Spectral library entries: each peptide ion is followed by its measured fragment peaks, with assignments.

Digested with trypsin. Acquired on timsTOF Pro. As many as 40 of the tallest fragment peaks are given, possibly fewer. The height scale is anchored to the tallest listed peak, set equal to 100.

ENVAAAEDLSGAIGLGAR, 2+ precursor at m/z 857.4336
(298.157 14) (396.186 14)(b4-H2O) (414.196 34)(b4) (422.202 15) (467.222 37)(b5-H2O) (468.214 18)(b5-NH3) (473.276 71)(y5) (485.226 35)(b5)
(526.685 17) (528.271 14)(a6) (556.264 45)(b6) (557.275 14) (586.363 25)(y6) (652.315 16) (657.403 51)(y7) (685.309 34)(b7)
(686.868 22) (714.423 73)(y8) (781.480 15) (782.319 14)(b8-H2O) (801.446 96)(y9) (913.398 67) (914.538 25)(y10) (981.440 18)
(1000.445 22)(b10) (1029.556 83)(y11) (1077.489 19) (1128.511 50)(b12) (1140.538 25) (1158.600 89)(y12) (1229.635 100)(y13) (1230.329 22)
(1291.729 14) (1300.671 76)(y14) (1302.694 22) (1357.550 34) (1371.706 69)(y15) (1470.778 47)(y16) (1712.858 21) (1714.879 88)
Certainty: 0.99

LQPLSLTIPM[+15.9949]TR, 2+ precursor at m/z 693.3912
(225.124 9)(b2-NH3) (393.243 9) (411.260 11)(internal PLSL) (428.223 16) (452.289 11)(b4) (459.212 16) (490.738 10) (497.276 9)
(503.231 11)(y4-NH3) (512.307 10)(internal PLSLT) (520.249 54)(y4) (533.792 9) (566.604 9) (572.819 41)(y10^2+) (573.324 64) (605.324 9)
(607.380 18) (633.336 33)(y5) (636.838 21) (670.393 10) (734.380 43)(y6) (753.434 15) (770.379 10) (793.427 10)
(827.449 9) (847.471 33)(y7) (867.538 22) (870.490 42) (898.407 10) (934.496 84)(y8) (956.481 16) (1047.577 14)(y9)
(1053.637 9) (1058.553 13) (1067.543 14) (1080.629 57)(y10-CH4SO) (1126.525 29) (1144.631 100)(y10) (1165.568 11) (1254.694 15)
Certainty: 0.99

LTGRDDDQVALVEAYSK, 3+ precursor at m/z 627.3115
(386.124 13) (420.196 10) (451.199 19)(b8^2+) (468.241 16)(y4) (508.875 9) (512.289 14) (535.917 10) (570.281 16)
(586.939 9) (597.277 48)(y5) (660.250 9) (662.751 10) (677.281 19) (687.266 20) (696.350 47)(y6) (718.867 9)
(755.336 9)(b7-H2O) (761.323 9) (773.333 33)(b7) (809.427 96)(y7) (833.403 20)(y15^2+) (840.966 11) (847.323 10) (860.368 11)
(880.469 77)(y8) (883.389 20)(b8-H2O) (884.412 26) (887.372 13) (901.393 100)(b8) (942.432 22) (959.416 12) (972.477 31)
(979.549 40)(y9) (984.450 19) (1000.481 47) (1057.498 11) (1071.476 43)(b10) (1113.549 9) (1185.584 16) (1748.815 22)(y16-H2O)
Certainty: 0.99

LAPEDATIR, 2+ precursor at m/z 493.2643
(284.123 4) (355.198 4) (359.190 4) (388.712 3) (401.709 19) (410.766 4) (435.689 11) (460.288 19)(y4)
(476.189 4) (486.182 3) (502.299 4) (515.086 3) (524.288 3) (530.132 3) (531.266 3) (549.234 3)
(564.311 4) (570.355 3) (575.312 50)(y5) (580.281 4) (614.307 3) (632.312 4) (635.384 4) (661.352 3)
(668.334 4) (686.324 5) (704.350 41)(y6) (705.362 21) (714.335 4) (716.342 3) (716.432 8) (727.358 3)
(752.404 3) (783.362 5) (785.414 5) (787.289 4) (801.402 100)(y7) (813.439 4) (833.481 3) (872.439 9)(y8)
Certainty: 0.99

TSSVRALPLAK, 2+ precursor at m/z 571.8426
(331.229 2)(y3) (360.695 4) (375.191 3)(b4) (403.532 2) (428.287 8)(y4) (477.811 4)(y9^2+) (485.300 2) (487.649 4)
(488.736 2) (527.316 3) (562.838 3)(parent-H2O^2+) (566.205 2) (602.322 2)(b6) (636.344 2) (644.399 3) (671.398 2)
(687.414 10)(a7) (697.396 2)(b7-H2O) (698.377 4)(b7-NH3) (709.461 3) (715.405 23)(b7) (786.434 4) (808.484 2) (812.455 15)(b8)
(860.439 3) (897.541 18)(a9) (900.515 3) (921.560 2) (925.539 20)(b9) (937.481 4) (937.583 4)(y9-NH3) (951.569 3)
(954.626 5)(y9) (968.582 14)(a10) (996.578 19)(b10) (1014.587 2) (1015.607 3) (1041.630 7)(y10) (1142.678 100)(parent) (1146.017 4)
Certainty: 0.99